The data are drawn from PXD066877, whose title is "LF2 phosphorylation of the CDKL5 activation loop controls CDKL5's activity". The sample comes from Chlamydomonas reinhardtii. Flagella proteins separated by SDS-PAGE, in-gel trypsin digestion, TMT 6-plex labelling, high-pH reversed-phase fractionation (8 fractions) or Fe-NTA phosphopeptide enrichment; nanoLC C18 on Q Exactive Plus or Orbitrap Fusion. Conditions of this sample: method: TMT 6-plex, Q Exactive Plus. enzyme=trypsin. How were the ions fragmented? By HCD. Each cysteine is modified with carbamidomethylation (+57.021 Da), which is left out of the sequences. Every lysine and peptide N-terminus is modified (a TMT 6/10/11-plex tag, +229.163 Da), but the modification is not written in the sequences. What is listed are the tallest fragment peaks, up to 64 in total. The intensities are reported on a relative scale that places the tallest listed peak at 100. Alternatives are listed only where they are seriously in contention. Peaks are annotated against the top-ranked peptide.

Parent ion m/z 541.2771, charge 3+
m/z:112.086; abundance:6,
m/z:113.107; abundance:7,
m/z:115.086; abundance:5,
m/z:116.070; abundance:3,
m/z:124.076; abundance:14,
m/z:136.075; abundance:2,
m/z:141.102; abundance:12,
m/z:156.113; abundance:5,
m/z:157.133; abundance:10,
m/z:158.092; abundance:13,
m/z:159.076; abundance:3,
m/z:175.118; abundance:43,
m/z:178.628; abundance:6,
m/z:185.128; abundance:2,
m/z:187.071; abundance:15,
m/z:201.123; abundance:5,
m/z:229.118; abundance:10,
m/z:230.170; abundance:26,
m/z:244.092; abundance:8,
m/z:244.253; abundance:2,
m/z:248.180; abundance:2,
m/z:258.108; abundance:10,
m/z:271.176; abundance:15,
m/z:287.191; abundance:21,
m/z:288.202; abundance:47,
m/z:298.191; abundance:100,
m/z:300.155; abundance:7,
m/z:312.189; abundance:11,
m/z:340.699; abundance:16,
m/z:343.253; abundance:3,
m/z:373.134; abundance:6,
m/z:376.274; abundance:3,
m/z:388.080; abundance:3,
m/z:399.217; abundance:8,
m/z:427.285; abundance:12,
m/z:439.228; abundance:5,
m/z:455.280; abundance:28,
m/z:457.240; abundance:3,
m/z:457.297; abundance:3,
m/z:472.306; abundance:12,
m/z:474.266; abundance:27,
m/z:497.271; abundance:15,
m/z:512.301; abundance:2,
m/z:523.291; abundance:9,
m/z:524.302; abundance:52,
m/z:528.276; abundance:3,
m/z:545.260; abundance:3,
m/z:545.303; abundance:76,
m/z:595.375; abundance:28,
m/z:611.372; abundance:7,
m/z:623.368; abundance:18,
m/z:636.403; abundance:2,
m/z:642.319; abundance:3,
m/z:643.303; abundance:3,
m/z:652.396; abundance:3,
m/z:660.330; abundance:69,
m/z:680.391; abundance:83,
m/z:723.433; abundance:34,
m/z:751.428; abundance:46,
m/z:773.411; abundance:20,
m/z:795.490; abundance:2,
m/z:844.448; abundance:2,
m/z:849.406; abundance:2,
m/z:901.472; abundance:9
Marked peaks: 112.086 -> Imm-R-NH3 | 157.133 -> internal AL-CO | 158.092 -> y1-NH3 | 159.076 -> internal DA-CO | 175.118 -> y1 | 185.128 -> internal AL | 187.071 -> internal DA | 201.123 -> internal LD-CO | 229.118 -> internal LD | 230.170 -> tag ion | 244.092 -> internal DAG | 258.108 -> internal AGE | 271.176 -> y2-NH3 | 287.191 -> b1 | 288.202 -> y2 | 300.155 -> internal ALD | 373.134 -> internal DAGE | 427.285 -> a3 | 455.280 -> b3 | 457.240 -> y4-NH3 | 474.266 -> y4 | 524.302 -> b4-H3PO4 | 528.276 -> y5-NH3 | 545.303 -> y5 | 623.368 -> b5-H3PO4 | 642.319 -> y6-H2O | 643.303 -> y6-NH3 | 660.330 -> y6 | 680.391 -> b6-H3PO4 | 751.428 -> b7-H3PO4 | 773.411 -> y7 | 844.448 -> y8 | 849.406 -> b7 | 901.472 -> y9
Best hit: GPAS[+79.9663]VGALDAGELR
Confidence: 99%
PTMs: phosphorylation on S4; Chemical formula: C63[13C]4H114N18[15N]O25P; Monoisotopic mass: 1620.8075 Da; Error: +1.2 ppm; Bond coverage: 10 of 13; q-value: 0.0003; Source protein: Uncharacterized protein (CHLRE_04g225200v5, A0A2K3DUK2); Measured neutral mass: 1620.809 Da; Order not fixed by the main ion series: P2-A3, S4-V5, G11-E12